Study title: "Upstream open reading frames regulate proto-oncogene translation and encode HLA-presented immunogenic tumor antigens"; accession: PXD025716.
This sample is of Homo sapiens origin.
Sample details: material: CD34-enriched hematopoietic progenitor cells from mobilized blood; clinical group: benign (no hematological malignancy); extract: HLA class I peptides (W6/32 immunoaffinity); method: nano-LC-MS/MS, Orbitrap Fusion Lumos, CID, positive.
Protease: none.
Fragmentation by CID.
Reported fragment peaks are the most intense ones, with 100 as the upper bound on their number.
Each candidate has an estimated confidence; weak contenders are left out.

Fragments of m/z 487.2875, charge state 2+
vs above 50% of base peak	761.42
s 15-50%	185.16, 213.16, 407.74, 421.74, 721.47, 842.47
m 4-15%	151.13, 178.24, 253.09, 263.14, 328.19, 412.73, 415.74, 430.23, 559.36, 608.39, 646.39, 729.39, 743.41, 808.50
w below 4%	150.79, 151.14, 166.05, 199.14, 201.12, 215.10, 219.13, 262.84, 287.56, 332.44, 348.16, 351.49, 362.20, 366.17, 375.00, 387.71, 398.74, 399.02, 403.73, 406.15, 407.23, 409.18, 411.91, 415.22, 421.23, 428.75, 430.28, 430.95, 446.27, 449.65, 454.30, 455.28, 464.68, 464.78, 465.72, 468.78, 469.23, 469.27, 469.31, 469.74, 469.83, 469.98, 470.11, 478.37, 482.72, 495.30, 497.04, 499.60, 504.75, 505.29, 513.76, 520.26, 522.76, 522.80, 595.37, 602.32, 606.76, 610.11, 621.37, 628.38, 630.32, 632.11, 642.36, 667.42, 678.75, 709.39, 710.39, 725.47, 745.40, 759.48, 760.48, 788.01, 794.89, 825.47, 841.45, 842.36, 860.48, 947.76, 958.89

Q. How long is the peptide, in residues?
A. Residue count: 9.

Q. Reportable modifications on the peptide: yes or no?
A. No modification to report.

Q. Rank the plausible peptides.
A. IVDSARSIL (firm)

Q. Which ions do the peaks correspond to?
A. 761.42: y(7), 421.74: b(8)^2, 842.47: b(8), 213.16: b(2), 185.16: a(2), 646.39: y(6), 412.73: b(8)-H2O^2, 743.41: y(7)-H2O, 328.19: b(3), 729.39: b(7), 559.36: y(5), 642.36: b(6), 860.48: y(8), 628.38: y(6)-H2O, 415.22: b(4), 201.12: int SI, 215.10: int VD

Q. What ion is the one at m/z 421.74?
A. m/z: 421.74 | Ion: b(8)^2 | Description: the first 8 residues (IVDSARSI), charge 2+

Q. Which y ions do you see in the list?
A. y5, y6, y7 and y8.

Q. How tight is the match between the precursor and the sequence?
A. Calc. m/z 487.2875, error +0.1 ppm.